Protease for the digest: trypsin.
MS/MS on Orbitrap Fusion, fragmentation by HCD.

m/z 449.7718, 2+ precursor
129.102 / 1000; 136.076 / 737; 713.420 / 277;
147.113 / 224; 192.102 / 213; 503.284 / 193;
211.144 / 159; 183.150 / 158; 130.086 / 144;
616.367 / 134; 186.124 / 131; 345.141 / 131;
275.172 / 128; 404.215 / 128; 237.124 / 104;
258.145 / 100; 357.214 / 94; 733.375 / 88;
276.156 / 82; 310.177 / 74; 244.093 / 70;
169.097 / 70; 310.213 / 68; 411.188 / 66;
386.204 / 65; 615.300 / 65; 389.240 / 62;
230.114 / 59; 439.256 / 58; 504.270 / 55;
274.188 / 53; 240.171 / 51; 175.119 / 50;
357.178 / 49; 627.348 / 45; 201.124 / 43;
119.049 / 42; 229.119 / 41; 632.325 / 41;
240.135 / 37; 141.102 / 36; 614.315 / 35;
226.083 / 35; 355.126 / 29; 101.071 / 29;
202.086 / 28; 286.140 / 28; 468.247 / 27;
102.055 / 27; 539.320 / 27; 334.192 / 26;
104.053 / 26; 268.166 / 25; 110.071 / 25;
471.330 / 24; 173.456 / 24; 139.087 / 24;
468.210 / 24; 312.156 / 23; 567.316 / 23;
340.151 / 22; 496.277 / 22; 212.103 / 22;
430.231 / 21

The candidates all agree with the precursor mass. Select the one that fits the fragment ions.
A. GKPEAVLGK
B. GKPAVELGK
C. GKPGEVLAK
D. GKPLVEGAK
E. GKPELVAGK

Candidate D: GKPLVEGAK. The number of matched b and y ions is 5 for A, 5 for B, 5 for C, 8 for D and 6 for E.

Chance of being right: 99%
Fragment annotation: 147.113 y1 | 275.172 y3 | 404.215 y4 | 503.284 y5 | 616.367 y6 | 713.420 y7 | 357.214 y7²⁺ | 186.124 b2 | 129.102 y1-H2O | 130.086 y1-NH3 | 201.124 y2-NH3 | 258.145 y3-NH3 | 386.204 y4-H2O | 169.097 b2-NH3 | 286.140 int. VEG | 310.213 int. PLV | 357.178 int. VEGA | 439.256 int. PLVE | 496.277 int. PLVEG | 567.316 int. PLVEGA | 102.055 Imm-E